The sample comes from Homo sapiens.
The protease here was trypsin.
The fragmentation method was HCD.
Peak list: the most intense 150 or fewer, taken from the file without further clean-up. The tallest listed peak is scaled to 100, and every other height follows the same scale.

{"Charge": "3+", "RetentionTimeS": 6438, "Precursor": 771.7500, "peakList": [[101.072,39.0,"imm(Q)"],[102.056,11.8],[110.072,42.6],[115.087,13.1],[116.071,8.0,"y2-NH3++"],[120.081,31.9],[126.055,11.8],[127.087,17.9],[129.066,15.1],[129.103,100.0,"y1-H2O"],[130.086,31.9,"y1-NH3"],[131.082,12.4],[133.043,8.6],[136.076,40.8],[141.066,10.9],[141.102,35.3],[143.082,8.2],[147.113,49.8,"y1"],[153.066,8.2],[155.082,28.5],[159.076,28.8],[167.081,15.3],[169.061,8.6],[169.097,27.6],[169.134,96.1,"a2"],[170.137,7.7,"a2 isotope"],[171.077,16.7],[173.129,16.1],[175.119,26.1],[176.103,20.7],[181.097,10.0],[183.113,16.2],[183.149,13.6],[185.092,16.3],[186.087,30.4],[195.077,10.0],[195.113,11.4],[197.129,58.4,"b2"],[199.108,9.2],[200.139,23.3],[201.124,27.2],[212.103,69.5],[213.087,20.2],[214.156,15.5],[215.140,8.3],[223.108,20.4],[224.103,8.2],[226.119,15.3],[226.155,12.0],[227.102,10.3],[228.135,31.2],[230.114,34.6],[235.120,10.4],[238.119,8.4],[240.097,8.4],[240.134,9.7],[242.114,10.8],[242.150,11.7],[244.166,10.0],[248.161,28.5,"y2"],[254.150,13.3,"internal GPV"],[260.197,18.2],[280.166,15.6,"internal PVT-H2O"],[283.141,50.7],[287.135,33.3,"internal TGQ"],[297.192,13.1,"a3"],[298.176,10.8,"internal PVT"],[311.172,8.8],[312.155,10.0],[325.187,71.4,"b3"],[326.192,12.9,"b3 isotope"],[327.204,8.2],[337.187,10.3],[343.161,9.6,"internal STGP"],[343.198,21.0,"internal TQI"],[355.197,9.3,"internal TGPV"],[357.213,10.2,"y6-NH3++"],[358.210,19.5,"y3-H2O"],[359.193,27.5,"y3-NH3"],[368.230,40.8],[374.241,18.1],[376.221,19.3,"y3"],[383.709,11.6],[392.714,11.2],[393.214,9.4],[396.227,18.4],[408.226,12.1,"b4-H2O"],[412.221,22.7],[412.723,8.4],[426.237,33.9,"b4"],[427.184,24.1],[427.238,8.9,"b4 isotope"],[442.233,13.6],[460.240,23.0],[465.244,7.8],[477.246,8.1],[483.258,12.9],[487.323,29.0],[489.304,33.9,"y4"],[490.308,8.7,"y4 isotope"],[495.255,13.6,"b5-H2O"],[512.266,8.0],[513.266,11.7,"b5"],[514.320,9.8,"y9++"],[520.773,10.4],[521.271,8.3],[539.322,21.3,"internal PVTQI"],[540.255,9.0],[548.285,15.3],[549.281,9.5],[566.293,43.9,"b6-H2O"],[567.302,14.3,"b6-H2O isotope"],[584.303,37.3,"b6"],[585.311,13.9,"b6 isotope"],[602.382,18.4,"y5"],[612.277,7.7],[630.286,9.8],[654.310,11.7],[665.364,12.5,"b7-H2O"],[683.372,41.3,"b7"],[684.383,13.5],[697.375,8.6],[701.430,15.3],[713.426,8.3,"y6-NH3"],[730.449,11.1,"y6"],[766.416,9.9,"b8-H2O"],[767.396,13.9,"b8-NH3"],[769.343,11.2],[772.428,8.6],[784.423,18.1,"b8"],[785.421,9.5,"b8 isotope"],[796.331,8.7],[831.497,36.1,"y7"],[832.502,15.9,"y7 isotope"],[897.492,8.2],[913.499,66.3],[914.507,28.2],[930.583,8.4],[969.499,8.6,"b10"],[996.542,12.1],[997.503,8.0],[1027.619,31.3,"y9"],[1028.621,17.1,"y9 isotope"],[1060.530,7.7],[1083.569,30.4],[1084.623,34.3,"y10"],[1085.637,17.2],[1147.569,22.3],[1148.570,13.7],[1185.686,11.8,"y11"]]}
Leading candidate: PVQTSAVTGQASTGPVTQIIQTK selected as M+1
Probability correct: 60%
Close rivals: PVQTSAVTGQ[Deamidated]ASTGPVTQIIQTK (30%)
From protein: Host cell factor 1 (HCFC1, P51610)
Measured neutral mass: 2312.228 Da (M+1 peak)